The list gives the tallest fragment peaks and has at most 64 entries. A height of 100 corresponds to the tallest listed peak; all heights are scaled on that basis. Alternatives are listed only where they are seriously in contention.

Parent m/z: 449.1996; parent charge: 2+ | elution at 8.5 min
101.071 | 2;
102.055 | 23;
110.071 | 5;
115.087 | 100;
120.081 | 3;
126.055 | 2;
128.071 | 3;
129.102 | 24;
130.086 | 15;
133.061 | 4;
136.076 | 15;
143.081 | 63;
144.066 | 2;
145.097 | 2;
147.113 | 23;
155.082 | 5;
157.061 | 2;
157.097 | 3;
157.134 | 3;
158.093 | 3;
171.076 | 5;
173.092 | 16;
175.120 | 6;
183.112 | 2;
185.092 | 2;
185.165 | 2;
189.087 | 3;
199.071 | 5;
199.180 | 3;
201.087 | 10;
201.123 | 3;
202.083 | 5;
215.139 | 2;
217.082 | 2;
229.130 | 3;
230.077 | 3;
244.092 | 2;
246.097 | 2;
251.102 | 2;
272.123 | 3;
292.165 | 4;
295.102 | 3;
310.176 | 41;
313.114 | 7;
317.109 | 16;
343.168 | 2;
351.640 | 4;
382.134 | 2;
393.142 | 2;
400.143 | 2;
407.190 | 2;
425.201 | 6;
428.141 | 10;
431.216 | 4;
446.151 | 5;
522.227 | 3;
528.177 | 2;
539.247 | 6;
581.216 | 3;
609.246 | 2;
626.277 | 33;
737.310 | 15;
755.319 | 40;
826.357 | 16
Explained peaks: E immonium 102.055, a2 115.087, y1-H2O 129.102, y1-NH3 130.086, Y immonium 136.076, b2 143.081, y1 147.113, internal AE-CO 173.092, internal ES-CO 189.087, internal ES-H2O 199.071, internal AE 201.087, internal SN 202.083, internal ES 217.082, internal ND 230.077, b3 272.123, y2-H2O 292.165, y2 310.176, internal SND 317.109, internal NDY 393.142, y3-H2O 407.190, y3 425.201, internal ESND 446.151, y4 539.247, y5-NH3 609.246, y5 626.277, y6-H2O 737.310, y6 755.319, y7 826.357
Best candidate: AAESNDYK [almost certain]
Modifications: none | Molecular formula: C37H56N10O16 | Monoisotopic mass: 896.3876 Da | Intensity explained: 81% | Residues whose order the peaks leave open: none

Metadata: For digestion, trypsin was used. The spectra come from Q Exactive HF, and fragmentation was by HCD.